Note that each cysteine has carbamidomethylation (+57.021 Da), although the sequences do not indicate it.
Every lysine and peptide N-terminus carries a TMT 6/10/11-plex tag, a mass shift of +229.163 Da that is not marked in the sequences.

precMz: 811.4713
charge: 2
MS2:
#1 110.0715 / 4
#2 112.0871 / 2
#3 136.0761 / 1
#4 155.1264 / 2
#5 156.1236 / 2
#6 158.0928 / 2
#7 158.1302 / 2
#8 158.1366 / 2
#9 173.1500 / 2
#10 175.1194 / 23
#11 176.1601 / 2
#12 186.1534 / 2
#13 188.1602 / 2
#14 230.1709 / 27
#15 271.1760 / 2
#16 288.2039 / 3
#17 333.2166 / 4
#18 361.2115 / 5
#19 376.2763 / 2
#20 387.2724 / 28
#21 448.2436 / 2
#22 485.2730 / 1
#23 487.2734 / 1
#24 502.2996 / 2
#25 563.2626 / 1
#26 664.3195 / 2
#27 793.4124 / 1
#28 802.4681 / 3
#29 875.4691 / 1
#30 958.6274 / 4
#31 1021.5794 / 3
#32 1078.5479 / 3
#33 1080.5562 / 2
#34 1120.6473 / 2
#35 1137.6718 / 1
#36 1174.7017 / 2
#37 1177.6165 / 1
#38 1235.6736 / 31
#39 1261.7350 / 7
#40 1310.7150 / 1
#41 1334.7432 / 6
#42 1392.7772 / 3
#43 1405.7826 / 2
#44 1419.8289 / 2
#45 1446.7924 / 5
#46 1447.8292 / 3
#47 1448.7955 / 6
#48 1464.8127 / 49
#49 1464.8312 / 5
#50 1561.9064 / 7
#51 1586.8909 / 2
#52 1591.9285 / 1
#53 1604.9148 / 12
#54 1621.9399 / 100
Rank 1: MSSEKVDVLR (prob. 99%)
Precursor mass error: +0.4 ppm; Intensity explained: 68%; Bonds covered: 8 of 9; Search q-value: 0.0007; Protein match: Cystathionine beta-synthase (CBS, P35520); Taxon: Homo sapiens; Measured neutral mass: 1620.928 Da
Labelled peaks: Imm-R-NH3 (112.0871); y1-NH3 (158.0928); y1 (175.1194); tag ion (230.1709); y2-NH3 (271.1760); y2 (288.2039); a1 (333.2166); b1 (361.2115); y3 (387.2724); b2 (448.2436); y4-NH3 (485.2730); y4 (502.2996); b4 (664.3195); precursor-H2O++ (802.4681); y6 (958.6274); b5 (1021.5794); b6 (1120.6473); y8 (1174.7017); b7 (1235.6736); y9 (1261.7350); b8 (1334.7432); a9 (1419.8289); b9 (1447.8292); precursor (1621.9399)

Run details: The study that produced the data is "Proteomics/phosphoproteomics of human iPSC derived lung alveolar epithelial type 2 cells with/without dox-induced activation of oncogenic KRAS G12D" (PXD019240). This sample is of Homo sapiens origin. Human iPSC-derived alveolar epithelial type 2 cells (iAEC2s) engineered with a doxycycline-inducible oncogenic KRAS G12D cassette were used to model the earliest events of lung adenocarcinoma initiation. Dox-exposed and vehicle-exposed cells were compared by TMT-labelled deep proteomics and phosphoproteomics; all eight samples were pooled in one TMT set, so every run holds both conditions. Sample details: strain: iPSC line with NKX2-1 GFP and SFTPC tdTomato reporters; material: iPSC-derived alveolar epithelial type 2 cells; genotype: doxycycline-inducible KRAS G12D in AAVS1; extract: whole proteome; tmt mix: doxycycline vs vehicle. Protease used: trypsin. Source instrument: Q Exactive HF-X. These are deconvoluted peaks, so an ion of higher charge, the precursor included, can appear at its 1+ m/z.